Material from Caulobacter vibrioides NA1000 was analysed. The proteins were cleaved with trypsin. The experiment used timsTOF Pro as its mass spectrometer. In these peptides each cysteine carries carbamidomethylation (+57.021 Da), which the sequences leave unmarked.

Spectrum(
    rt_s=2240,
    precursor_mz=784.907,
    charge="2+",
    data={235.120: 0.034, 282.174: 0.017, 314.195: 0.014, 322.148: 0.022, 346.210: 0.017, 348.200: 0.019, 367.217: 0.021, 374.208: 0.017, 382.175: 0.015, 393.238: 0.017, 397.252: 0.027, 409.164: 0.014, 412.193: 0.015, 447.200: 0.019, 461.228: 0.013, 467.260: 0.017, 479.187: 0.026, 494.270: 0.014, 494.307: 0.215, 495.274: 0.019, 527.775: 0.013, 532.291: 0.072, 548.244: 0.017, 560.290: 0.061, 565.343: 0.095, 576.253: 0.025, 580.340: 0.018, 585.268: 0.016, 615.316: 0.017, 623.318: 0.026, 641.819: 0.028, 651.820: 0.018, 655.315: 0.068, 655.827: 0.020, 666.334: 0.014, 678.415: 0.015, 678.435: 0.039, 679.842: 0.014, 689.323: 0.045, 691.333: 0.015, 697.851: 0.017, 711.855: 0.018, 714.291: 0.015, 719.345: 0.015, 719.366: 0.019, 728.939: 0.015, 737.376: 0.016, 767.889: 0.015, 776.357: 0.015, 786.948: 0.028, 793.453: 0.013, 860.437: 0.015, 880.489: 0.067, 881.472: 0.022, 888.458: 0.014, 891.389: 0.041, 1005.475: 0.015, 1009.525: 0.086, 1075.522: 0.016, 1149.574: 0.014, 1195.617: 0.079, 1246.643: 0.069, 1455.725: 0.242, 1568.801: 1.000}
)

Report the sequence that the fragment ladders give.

Neutral mass 1567.799 Da (precursor m/z 784.907, 2+).

Here is the y series, read from the C-terminus and starting from water plus a proton (19.018):
y 397.252: +378.234 = a gap of unknown composition
y 494.307: +97.055 = P
y 565.343: +71.036 = A
y 678.435: +113.092 = L/I
y 793.453: +115.018 = D
y 880.489: +87.036 = S
y 1009.525: +129.036 = E
y 1195.617: +186.092 = W
y 1455.725: +260.108 = a gap that could be L/I + M(+15.99), or P + Y
Remainder from the last y ion to MH+: 113.08 = L/I

In the b series, reading runs from the N-terminus and begins at a proton (1.007):
b 374.208: +373.201 = a gap of unknown composition
b 560.290: +186.082 = W
b 689.323: +129.033 = E
b 776.357: +87.034 = S
b 891.389: +115.032 = D
b 1075.522: +184.133 = a gap that could be A + L/I

Together the steps give L[260.108]WESDLAP[378.234], with each open stretch written as its mass. Each L may be isoleucine.

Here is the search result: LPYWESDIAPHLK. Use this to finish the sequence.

The gap of 260.108 is PY, calculated 260.116.
The gap of 378.234 is HLK, calculated 378.238.
Peptide mass: 1567.803 Da (calculated).

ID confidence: very high
Peak annotations: {"y3": 397.252, "y4": 494.307, "y5": 565.343, "y6": 678.435, "y7": 793.453, "y8": 880.489, "y9": 1009.525, "y10": 1195.617, "y11^2": 679.842, "y12": 1455.725, "b3": 374.208, "b4": 560.290, "b5": 689.323, "b6": 776.357, "b7": 891.389, "b9": 1075.522, "b11^2": 655.315, "b12^2": 711.855, "y12-18^2": 719.366, "a3": 346.210, "a4": 532.291, "parent": 1568.801, "int PHL": 348.200, "int PYW": 447.200}